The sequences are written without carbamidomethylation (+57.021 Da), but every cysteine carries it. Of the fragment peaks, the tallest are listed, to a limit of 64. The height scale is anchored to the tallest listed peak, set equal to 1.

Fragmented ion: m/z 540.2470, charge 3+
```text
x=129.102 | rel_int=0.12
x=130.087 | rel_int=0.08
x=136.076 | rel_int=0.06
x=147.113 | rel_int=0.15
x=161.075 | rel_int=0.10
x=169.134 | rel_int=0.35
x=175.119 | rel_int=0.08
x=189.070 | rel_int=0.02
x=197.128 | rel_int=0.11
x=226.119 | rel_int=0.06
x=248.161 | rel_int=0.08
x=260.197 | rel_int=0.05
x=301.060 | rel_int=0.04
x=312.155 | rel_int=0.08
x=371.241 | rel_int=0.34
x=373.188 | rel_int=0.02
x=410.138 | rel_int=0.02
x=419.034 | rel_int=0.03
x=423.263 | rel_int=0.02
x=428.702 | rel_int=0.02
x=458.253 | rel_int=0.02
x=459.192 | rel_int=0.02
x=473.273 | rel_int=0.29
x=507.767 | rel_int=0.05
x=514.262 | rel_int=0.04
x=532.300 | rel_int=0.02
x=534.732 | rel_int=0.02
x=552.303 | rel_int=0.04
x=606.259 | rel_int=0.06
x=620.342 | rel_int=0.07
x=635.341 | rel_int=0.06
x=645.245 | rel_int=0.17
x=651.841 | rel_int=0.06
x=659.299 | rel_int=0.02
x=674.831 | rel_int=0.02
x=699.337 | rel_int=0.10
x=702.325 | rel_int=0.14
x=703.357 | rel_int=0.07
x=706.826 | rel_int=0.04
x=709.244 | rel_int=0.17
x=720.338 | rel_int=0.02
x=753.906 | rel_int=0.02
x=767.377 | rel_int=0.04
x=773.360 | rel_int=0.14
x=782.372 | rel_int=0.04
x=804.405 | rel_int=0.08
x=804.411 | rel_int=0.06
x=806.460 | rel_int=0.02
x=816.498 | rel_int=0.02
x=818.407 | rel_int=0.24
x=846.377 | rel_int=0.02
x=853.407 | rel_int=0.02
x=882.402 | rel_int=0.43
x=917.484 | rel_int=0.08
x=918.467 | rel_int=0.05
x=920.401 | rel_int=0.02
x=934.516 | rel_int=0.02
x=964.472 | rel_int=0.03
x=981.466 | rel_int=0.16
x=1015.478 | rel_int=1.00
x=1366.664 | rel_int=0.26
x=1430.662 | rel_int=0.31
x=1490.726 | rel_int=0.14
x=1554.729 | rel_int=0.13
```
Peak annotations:
147.113,y1 +K
260.197,y2 +L
423.263,y3 +Y
552.303,y4 +E
699.337,y5 +M[+15.9949]
846.377,y6 +M[+15.9949]
659.299,y10^2
1430.662,y11 +L
189.070,b2 +GM
458.253,b4 +LR
702.325,b6 +ED
773.360,b7 +A
920.401,b8 +M[+15.9949]
129.102,y1-18
130.087,y1-17
635.341,y5-64
782.372,y6-64
1366.664,y11-64
706.826,y11-18^2
161.075,a2
514.262,int(LRED)
136.076,immonium Y
Possible peptides:
* GMLREDAM[+15.9949]M[+15.9949]EYLK: 0.99
Modifications: oxidation on M8 and oxidation on M9; Chemical formula: C67H111N17O23S3; Calculated monoisotopic mass: 1617.7201 Da; Error: -0.6 ppm; Bond coverage: 10 of 12; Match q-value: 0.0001; Measured neutral mass: 1617.719 Da; Residues the ladder does not order: G1-M2, E5-D6

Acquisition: Species listed for the study: Spodoptera frugiperda and Trichoplusia ni. Sample conditions: strain: High Five; material: cells; extract: tryptic peptides, high pH reversed-phase prefractionated; method: MaxQuant Andromeda peak list, HCD FTMS. Cleaved with trypsin. Fragment m/z values are singly charged equivalents where a charge could be assigned, and as recorded otherwise.